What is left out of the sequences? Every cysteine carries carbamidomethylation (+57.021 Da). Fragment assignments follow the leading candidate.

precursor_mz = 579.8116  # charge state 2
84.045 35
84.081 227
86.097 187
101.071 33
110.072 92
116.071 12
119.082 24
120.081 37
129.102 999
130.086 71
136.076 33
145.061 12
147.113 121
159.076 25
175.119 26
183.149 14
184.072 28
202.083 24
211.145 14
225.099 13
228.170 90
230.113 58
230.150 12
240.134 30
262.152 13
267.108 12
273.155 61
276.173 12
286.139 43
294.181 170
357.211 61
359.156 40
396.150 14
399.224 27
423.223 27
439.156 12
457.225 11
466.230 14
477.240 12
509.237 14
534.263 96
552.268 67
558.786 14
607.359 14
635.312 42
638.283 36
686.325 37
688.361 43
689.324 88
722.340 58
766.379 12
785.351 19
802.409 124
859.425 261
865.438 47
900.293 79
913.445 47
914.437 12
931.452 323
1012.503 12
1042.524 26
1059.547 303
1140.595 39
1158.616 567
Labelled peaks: 147.113 = y1 +K | 294.181 = y2 +F | 423.223 = y3 +E | 552.268 = y4 +E | 689.324 = y5 +H | 802.409 = y6 +L | 931.452 = y7 +E | 466.230 = y7++ | 1059.547 = y8 +K | 228.170 = b2 +VK | 357.211 = b3 +E | 607.359 = b5 +LH | 865.438 = b7 +EE | 1012.503 = b8 +F | 129.102 = y1-H2O | 130.086 = y1-NH3 | 276.173 = y2-H2O | 913.445 = y7-H2O | 457.225 = y7-H2O++ | 1042.524 = y8-NH3 | 211.145 = b2-NH3 | 1158.616 = parent | 267.108 = internal HE | 396.150 = internal HEE | 509.237 = internal ELHE | 84.045 = imm E-H2O | 84.081 = imm K-NH3 | 86.097 = imm L/I | 110.072 = imm H | 120.081 = imm F
Peptide: VKELHEEFK (confidence 99%)
Chemical formula: C53H83N13O16
Precursor error: +0.5 ppm
Intensity explained: 75%
Backbone bonds with an ion: 8 of 8
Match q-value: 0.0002
Protein: Uncharacterized protein (NEMVEDRAFT_v1g245153, A7SGM0)
Protein's organism: Nematostella vectensis

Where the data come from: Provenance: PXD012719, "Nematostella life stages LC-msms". The sample is from Nematostella vectensis. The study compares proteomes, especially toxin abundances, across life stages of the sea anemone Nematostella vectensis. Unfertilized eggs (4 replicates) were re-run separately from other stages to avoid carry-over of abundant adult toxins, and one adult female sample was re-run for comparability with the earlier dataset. The peptides result from digestion with trypsin. Instrument | Q Exactive. Note that fragments of known charge are reported as if singly charged.